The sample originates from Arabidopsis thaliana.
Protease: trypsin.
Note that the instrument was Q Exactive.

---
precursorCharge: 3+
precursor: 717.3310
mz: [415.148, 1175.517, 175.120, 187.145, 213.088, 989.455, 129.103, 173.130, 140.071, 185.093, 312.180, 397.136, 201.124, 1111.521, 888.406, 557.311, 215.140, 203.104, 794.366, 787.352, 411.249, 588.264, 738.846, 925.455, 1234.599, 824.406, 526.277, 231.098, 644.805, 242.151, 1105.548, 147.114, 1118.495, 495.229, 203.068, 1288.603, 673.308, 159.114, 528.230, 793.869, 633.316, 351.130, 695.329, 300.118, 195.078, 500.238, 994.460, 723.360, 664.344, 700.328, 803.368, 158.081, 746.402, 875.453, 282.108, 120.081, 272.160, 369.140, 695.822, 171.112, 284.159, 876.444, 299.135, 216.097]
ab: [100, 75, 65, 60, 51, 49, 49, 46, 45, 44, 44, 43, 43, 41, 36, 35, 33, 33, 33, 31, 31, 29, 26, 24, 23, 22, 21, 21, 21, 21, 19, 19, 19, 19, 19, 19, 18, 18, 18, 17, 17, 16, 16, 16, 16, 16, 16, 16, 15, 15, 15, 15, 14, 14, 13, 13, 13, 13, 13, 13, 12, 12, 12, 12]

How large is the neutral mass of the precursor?
The calculation (m/z − 1.00728) × 3 returns 2148.971 Da.

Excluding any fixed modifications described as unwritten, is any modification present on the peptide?
Modified: yes (oxidation on M15).

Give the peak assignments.
175.12	y1 +R
312.18	y2 +H
411.25	y3 +V
526.28	y4 +D
673.31	y5 +M[+15.9949]
787.35	y6 +N
888.41	y7 +T
989.46	y8 +T
495.23	y8^2
1118.50	y9 +E
1175.52	y10 +G
588.26	y10^2
1288.60	y11 +L
644.81	y11^2
695.33	y12^2 +T
738.85	y13^2 +S
231.10	b2 +ET
723.36	y6-CH4SO
824.41	y7-CH4SO
925.46	y8-CH4SO
1111.52	y10-CH4SO
793.87	y14-H2O^2
794.37	y14-NH3^2
213.09	b2-H2O
300.12	b3-H2O
415.15	b4-H2O
528.23	b5-H2O
203.10	a2
171.11	int LG
187.15	int TL-CO
203.07	int SD
215.14	int TL
216.10	int QS
242.15	int LQ
272.16	int TLG

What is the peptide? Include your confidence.
ETSDLQSTLGETTNM[+15.9949]DVHR (confidence 0.99)